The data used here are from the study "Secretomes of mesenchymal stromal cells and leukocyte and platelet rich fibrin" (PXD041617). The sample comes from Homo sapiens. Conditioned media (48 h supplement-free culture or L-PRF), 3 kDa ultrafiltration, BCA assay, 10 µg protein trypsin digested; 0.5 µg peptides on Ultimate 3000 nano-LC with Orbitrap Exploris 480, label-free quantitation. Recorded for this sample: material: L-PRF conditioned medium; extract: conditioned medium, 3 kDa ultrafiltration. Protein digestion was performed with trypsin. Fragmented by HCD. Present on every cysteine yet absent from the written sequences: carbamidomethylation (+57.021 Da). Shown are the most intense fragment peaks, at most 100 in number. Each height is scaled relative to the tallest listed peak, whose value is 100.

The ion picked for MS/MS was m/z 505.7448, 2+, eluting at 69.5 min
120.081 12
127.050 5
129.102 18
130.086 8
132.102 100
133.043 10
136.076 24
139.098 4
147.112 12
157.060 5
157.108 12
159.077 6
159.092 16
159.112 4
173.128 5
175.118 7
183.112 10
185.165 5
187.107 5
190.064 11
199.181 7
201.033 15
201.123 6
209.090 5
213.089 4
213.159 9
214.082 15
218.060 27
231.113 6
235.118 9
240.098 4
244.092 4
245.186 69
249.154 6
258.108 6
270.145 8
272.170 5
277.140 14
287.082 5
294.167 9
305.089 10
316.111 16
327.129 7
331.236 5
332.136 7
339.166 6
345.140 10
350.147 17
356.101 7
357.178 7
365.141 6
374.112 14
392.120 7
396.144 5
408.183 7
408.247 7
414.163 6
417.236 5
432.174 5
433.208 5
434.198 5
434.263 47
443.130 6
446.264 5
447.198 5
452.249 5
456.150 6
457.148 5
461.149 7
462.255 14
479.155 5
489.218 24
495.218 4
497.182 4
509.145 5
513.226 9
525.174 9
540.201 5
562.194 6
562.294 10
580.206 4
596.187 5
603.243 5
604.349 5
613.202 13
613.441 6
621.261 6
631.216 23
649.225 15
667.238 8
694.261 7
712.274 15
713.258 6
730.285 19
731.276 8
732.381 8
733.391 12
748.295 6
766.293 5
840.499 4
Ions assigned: 132.102 = y(1), 245.186 = y(2), 218.060 = b(2), 305.089 = b(3), 392.120 = b(4), 479.155 = b(5), 580.206 = b(6), 667.238 = b(7), 766.293 = b(8), 287.082 = b(3)-H2O, 374.112 = b(4)-H2O, 461.149 = b(5)-H2O, 562.194 = b(6)-H2O, 649.225 = b(7)-H2O, 748.295 = b(8)-H2O, 190.064 = a(2), 133.043 = imm. C(cam)
ID: GCSSSTSVLL
Chance of being right: 0.99
Alternative assignments: none
Modifications: only the fixed ones | Molecular formula: C40H71N11O17S | Calculated monoisotopic mass: 1009.4750 Da | Share of listed intensity explained: 30% | Bonds covered: 8 of 9 | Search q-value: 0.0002 | Organism: Homo sapiens | Specificity: one end was not made by the enzyme